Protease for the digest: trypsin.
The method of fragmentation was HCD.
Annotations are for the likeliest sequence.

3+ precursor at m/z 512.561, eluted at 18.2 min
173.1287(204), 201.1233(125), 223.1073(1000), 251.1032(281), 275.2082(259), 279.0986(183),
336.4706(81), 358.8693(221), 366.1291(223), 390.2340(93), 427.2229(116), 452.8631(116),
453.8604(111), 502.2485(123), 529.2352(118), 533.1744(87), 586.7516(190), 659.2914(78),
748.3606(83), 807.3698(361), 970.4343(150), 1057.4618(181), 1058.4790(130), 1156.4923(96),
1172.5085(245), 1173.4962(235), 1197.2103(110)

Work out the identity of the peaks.
- y2, 275.2082
- y3, 390.2340
- y6, 807.3698
- y7, 970.4343
- y8, 1057.4618
- y8++, 529.2352
- y9, 1172.5085
- y9++, 586.7516
- b2, 201.1233
- a2, 173.1287
- internal SYD, 366.1291

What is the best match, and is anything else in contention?
ISYDSYC(+57.02)EQDKK
Conf.: very strong

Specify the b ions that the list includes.
b2.

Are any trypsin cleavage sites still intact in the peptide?
Missed cleavages: 1; C-terminal to K11.

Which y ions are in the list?
y2, y3, y6, y7, y8 and y9.

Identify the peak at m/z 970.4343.
m/z 970.4343 is due to y7, that is, the last 7 residues (YCEQDKK), charge 1+.